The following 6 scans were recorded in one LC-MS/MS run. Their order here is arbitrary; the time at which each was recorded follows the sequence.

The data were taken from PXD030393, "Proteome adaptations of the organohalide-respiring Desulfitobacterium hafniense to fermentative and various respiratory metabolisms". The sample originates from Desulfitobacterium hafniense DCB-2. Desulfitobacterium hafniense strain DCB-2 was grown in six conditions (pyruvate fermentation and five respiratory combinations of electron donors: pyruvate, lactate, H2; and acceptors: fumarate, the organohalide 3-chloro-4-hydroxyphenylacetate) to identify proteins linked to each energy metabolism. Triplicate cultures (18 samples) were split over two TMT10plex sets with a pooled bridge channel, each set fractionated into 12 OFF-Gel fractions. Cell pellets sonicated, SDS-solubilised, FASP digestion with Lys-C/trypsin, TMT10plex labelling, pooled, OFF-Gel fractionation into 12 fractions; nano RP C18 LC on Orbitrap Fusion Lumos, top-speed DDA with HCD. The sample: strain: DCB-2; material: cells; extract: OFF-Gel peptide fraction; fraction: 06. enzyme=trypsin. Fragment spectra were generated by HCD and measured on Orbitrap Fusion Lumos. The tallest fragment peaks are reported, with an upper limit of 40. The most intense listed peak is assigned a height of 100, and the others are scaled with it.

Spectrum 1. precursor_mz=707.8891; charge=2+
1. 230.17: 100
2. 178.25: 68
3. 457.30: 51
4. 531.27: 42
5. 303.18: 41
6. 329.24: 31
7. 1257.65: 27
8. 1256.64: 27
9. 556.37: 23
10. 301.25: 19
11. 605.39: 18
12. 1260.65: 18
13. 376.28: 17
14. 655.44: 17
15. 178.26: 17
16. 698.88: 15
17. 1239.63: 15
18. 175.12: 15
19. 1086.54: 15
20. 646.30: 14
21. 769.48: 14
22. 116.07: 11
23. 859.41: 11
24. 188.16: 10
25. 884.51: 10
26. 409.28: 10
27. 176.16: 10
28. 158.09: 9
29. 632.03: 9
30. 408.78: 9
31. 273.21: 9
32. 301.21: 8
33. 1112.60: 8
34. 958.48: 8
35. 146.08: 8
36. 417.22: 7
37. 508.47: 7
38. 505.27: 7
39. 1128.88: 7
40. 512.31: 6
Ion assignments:
| m/z | ion |
|---|---|
| 158.09 | y1-NH3 |
| 175.12 | y1 |
| 230.17 | cleaved tag |
| 301.25 | a1 |
| 303.18 | y3 |
| 329.24 | b1 |
| 417.22 | y4 |
| 457.30 | b2 |
| 531.27 | y5 |
| 556.37 | b3 |
| 646.30 | y6 |
| 655.44 | b4 |
| 698.88 | parent-H2O(2+) |
| 769.48 | b5 |
| 859.41 | y8 |
| 884.51 | b6 |
| 958.48 | y9 |
| 1086.54 | y10 |
| 1112.60 | b8 |
ID: (tmt)-VQVVNN(deam)NNGAR (confidence 95%)
Retention time: 55.8 min

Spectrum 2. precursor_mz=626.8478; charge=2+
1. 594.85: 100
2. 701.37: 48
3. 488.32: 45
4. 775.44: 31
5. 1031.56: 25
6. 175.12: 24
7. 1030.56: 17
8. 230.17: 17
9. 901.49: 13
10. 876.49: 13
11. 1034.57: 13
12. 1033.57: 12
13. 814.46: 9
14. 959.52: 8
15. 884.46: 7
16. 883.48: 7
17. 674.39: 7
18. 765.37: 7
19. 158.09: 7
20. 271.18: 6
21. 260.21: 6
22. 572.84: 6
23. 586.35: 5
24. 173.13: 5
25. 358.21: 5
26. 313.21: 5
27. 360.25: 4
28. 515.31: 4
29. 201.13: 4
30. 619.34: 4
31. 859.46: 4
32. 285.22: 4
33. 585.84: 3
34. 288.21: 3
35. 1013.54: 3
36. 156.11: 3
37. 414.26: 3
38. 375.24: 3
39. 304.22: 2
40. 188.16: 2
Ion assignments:
| m/z | ion |
|---|---|
| 158.09 | y1-NH3 |
| 175.12 | y1 |
| 230.17 | cleaved tag |
| 271.18 | y2-NH3 |
| 288.21 | y2 |
| 358.21 | y3-NH3 |
| 375.24 | y3 |
| 414.26 | b2-CH4SO |
| 488.32 | y4 |
| 515.31 | b3-CH4SO |
| 586.35 | b4-CH4SO |
| 594.85 | parent-CH4SO(2+) |
| 674.39 | y6 |
| 701.37 | b5-CH4SO |
| 765.37 | b5 |
| 775.44 | y7 |
| 814.46 | b6-CH4SO |
| 859.46 | y8-NH3 |
| 876.49 | y8 |
| 901.49 | b7-CH4SO |
ID: (tmt)-M(ox)TTADLSLR (confidence 99%)
Retention time: 67.7 min

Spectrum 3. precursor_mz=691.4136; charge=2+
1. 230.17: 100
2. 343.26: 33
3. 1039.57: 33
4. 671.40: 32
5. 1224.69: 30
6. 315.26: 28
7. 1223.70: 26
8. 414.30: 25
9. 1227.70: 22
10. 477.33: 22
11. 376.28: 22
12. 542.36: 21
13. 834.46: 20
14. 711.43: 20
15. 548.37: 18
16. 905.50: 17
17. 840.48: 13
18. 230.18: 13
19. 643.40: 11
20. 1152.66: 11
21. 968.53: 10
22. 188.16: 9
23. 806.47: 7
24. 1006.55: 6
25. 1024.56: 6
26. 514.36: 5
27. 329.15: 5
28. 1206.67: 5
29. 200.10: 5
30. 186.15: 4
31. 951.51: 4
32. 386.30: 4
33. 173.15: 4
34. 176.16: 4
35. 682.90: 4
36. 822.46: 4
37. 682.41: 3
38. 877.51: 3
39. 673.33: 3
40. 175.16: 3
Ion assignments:
| m/z | ion |
|---|---|
| 200.10 | AQ internal |
| 230.17 | cleaved tag |
| 315.26 | a1 |
| 329.15 | AQE internal |
| 343.26 | b1 |
| 376.28 | y1 |
| 386.30 | a2 |
| 414.30 | b2 |
| 477.33 | y2 |
| 514.36 | a3 |
| 542.36 | b3 |
| 548.37 | y3 |
| 643.40 | a4 |
| 671.40 | b4 |
| 682.41 | parent-H2O(2+) |
| 682.90 | parent-NH3(2+) |
| 711.43 | y4 |
| 806.47 | a5 |
| 822.46 | y5-H2O |
| 834.46 | b5 |
| 840.48 | y5 |
| 877.51 | a6 |
| 905.50 | b6 |
| 951.51 | y6-NH3 |
| 968.53 | y6 |
| 1006.55 | b7 |
| 1039.57 | y7 |
ID: (tmt)-IAQEYATK(tmt) (confidence 99%)
Retention time: 69.6 min

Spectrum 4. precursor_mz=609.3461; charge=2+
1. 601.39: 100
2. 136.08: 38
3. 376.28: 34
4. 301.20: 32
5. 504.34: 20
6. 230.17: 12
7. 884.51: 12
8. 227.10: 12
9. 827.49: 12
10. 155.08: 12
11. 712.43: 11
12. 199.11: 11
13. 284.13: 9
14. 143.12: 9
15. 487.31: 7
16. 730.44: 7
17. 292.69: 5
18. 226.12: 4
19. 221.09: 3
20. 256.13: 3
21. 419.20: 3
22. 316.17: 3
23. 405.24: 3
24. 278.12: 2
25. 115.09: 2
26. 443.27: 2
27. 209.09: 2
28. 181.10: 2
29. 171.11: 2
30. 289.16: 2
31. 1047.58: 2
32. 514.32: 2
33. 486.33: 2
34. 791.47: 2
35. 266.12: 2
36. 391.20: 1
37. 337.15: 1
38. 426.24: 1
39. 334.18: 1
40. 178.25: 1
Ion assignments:
| m/z | ion |
|---|---|
| 136.08 | immonium Y |
| 143.12 | a2 |
| 155.08 | GP internal |
| 171.11 | b2 |
| 199.11 | PE-CO internal |
| 209.09 | PE-H2O internal |
| 221.09 | YG internal |
| 226.12 | PQ internal |
| 227.10 | PE internal |
| 230.17 | cleaved tag |
| 266.12 | GPE-H2O internal |
| 284.13 | GPE internal |
| 316.17 | b3-H2O |
| 334.18 | b3 |
| 376.28 | y1 |
| 391.20 | b4 |
| 405.24 | y5-H2O(2+) |
| 486.33 | y2-H2O |
| 487.31 | y2-NH3 |
| 504.34 | y2 |
| 601.39 | y3 |
| 712.43 | y4-H2O |
| 730.44 | y4 |
| 827.49 | y5 |
| 884.51 | y6 |
| 1047.58 | y7 |
ID: GLYGPEPQK(tmt) (confidence 99%)
Retention time: 62.6 min

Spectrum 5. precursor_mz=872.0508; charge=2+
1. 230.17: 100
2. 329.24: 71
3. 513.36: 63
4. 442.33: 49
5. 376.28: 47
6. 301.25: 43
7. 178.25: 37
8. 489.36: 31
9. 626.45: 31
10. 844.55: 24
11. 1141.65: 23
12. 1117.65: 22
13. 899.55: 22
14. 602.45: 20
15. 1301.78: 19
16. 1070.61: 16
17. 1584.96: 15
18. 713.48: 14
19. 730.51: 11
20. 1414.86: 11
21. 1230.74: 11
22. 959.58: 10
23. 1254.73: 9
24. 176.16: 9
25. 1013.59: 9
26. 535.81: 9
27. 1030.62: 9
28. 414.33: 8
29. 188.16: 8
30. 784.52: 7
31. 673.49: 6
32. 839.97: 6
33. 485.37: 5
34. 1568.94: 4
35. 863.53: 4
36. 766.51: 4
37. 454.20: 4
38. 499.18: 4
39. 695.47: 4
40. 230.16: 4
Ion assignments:
| m/z | ion |
|---|---|
| 230.17 | cleaved tag |
| 301.25 | a1 |
| 329.24 | b1 |
| 376.28 | y1 |
| 414.33 | a2 |
| 442.33 | b2 |
| 485.37 | a3 |
| 489.36 | y2 |
| 513.36 | b3 |
| 602.45 | y3 |
| 626.45 | b4 |
| 673.49 | y4 |
| 695.47 | b5-H2O |
| 713.48 | b5 |
| 730.51 | y5 |
| 766.51 | b6-H2O |
| 784.52 | b6 |
| 844.55 | y6 |
| 863.53 | parent-NH3(2+) |
| 899.55 | b7 |
| 959.58 | y7 |
| 1013.59 | b8 |
| 1030.62 | y8 |
| 1070.61 | b9 |
| 1117.65 | y9 |
| 1141.65 | b10 |
| 1230.74 | y10 |
| 1254.73 | b11 |
| 1301.78 | y11 |
| 1414.86 | y12 |
ID: (tmt)-VIALSADNGALLK(tmt) (confidence 99%)
Retention time: 101.5 min

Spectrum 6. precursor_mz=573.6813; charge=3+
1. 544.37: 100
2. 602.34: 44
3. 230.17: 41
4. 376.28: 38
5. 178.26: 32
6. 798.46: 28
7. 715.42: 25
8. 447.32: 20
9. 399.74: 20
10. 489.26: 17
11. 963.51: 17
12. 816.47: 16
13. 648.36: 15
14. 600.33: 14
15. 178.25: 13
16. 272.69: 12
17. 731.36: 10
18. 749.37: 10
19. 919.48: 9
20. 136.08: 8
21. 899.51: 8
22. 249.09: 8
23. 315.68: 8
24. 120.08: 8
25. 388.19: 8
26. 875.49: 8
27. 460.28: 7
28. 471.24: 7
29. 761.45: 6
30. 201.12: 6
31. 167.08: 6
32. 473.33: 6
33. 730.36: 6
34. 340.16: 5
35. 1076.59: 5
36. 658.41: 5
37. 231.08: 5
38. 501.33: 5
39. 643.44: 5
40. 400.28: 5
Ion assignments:
| m/z | ion |
|---|---|
| 230.17 | cleaved tag |
| 272.69 | y3(2+) |
| 376.28 | y1 |
| 447.32 | y2 |
| 460.28 | y6(2+) |
| 544.37 | y3 |
| 643.44 | y4 |
| 963.51 | b6 |
| 1076.59 | b7 |
ID: (tmt)-QDIITM(diox)LVPAK(tmt) (confidence 85%)
Retention time: 101.5 min